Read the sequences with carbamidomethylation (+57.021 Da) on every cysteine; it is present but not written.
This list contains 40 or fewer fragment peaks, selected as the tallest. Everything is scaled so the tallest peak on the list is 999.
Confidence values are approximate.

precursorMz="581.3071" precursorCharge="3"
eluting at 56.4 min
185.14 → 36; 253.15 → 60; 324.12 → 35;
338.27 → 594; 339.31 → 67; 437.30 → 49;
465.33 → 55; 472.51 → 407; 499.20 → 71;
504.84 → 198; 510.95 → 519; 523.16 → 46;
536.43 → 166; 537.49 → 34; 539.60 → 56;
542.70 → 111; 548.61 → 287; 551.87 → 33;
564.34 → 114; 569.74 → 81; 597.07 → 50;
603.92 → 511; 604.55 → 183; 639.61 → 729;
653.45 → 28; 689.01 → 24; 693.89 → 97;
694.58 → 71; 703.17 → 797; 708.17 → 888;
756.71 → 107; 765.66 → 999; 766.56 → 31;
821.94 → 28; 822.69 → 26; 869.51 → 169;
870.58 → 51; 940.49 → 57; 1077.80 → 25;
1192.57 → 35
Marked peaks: 185.14 [a_2], 338.27 [y_2], 437.30 [a_4], 465.33 [b_4], 472.51 [y_11³⁺], 499.20 [y_7²⁺], 504.84 [y_12-H2O³⁺], 510.95 [y_12³⁺], 536.43 [b_5], 537.49 [b_5 isotope], 542.70 [y_13-H2O³⁺ or y_13-NH3³⁺], 548.61 [y_13³⁺], 564.34 [y_4], 603.92 [y_9²⁺], 639.61 [y_10²⁺], 693.89 [b_12-H2O²⁺], 703.17 [b_12²⁺], 708.17 [y_11²⁺], 756.71 [y_12-H2O²⁺], 765.66 [y_12²⁺], 821.94 [y_13²⁺]
Proposed sequence: VLDHAPLFREPEYR (99%)
Mods: none | Elemental formula: C80H120N22O22 | Calculated mass: 1740.8948 Da | Share of listed intensity explained: 86% | Cleavages seen: 8 of 13 | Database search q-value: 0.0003 | Taxon: Rhizobium leguminosarum

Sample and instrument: Sample conditions: material: root nodule bacteroids. Digested with trypsin. Instrument: LTQ Orbitrap; fragmentation: CID. MS2 resolution: low (0.5 m/z tolerance).